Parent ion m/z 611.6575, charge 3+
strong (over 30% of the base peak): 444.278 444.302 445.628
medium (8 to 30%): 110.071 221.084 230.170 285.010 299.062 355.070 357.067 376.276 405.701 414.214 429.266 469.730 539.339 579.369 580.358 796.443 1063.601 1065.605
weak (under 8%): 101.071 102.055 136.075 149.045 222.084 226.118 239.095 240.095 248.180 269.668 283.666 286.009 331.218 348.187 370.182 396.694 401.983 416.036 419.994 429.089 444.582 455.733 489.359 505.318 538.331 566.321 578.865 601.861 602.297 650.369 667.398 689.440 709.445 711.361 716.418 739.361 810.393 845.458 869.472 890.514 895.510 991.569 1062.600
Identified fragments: 376.276 y1 +K[TMT6plex], 539.339 y2 +Y, 667.398 y3 +Q, 796.443 y4 +E, 895.510 y5 +V, 429.266 b2 +[TMT6plex]-AQ, 566.321 b3 +H, 283.666 b3²⁺, 348.187 b4²⁺ +E, 810.393 b5 +D, 405.701 b5²⁺, 469.730 b6²⁺ +Q, 650.369 y3-NH3, 396.694 b5-H2O²⁺, 538.331 a3, 101.071 immonium Q, 102.055 immonium E, 110.071 immonium H, 136.075 immonium Y, 230.170 tag ion
Proposed peptide: [TMT6plex]-AQHEDQVEQYK[TMT6plex]
How sure: confident
Also possible: none close
Mods: a TMT 6/10/11-plex tag on the N-terminus and a TMT 6/10/11-plex tag on K11 | Precursor neutral mass: 1831.951 Da | Stretches of unproven order: A1-Q2

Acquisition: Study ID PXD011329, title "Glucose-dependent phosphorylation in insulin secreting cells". This one is from Rattus norvegicus. RIPA lysis, TCEP reduction, iodoacetamide alkylation, methanol/chloroform precipitation, trypsin/LysC digestion, TMT10plex labelling and pooling, TiO2 phosphopeptide enrichment; nano RP-LC MS/MS on an LTQ Orbitrap Elite with C18 PepMap columns. Recorded for this sample: strain: INS-1E; material: cell lysate; medium: Krebs-Ringer bicarbonate HEPES buffer; multiplexed conditions: high glucose 16.7 mM and low glucose 2.5 mM at 5, 30 and 60 min. Digestion protease: trypsin. Acquisition instrument: LTQ Orbitrap Elite.